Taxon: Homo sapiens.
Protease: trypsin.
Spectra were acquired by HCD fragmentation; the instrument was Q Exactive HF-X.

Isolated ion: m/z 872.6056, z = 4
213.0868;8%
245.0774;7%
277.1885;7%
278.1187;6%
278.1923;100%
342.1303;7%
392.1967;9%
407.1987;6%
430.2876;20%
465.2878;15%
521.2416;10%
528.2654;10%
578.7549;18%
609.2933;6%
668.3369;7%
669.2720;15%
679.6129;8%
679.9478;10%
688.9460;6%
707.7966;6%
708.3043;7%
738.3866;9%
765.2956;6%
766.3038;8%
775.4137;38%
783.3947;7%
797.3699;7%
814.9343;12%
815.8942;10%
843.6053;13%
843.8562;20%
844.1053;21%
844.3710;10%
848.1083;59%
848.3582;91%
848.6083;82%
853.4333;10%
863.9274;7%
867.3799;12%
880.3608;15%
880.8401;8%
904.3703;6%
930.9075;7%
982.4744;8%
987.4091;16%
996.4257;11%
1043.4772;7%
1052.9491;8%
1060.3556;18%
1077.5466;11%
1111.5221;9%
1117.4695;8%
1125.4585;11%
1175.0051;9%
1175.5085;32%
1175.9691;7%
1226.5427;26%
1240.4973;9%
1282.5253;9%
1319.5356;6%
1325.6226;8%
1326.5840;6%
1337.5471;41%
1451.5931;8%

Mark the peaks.
prec-H3PO4⁴⁺ M+1 848.3582; prec-H3PO4⁴⁺ M+2 848.6083; prec-H3PO4⁴⁺ 848.1083; y10 1226.5427; b9²⁺ 578.7549; y4 465.2878; y14-H3PO4²⁺ 815.8942; b8²⁺ 521.2416; y7 853.4333; b6²⁺ 392.1967; y9 1111.5221; y18-H3PO4²⁺ 1052.9491; y19-H3PO4²⁺ 1117.4695; y8 982.4744; y11 1325.6226; b6 783.3947; b11²⁺ M+1 708.3043; y16-H3PO4²⁺ 930.9075; b11²⁺ 707.7966; b3 407.1987

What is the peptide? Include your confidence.
R[+6.0201]EDK[+4.0251]EDEEDEEDDDVS[+79.9663]HVDEEDC[+57.0215]LGVQR[+6.0201], probability 99%

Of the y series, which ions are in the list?
y4, y7, y8, y9, y10 and y11.

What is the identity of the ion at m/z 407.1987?
At m/z 407.1987 the ion is b3, which denotes the first 3 residues (RED), charge 1+.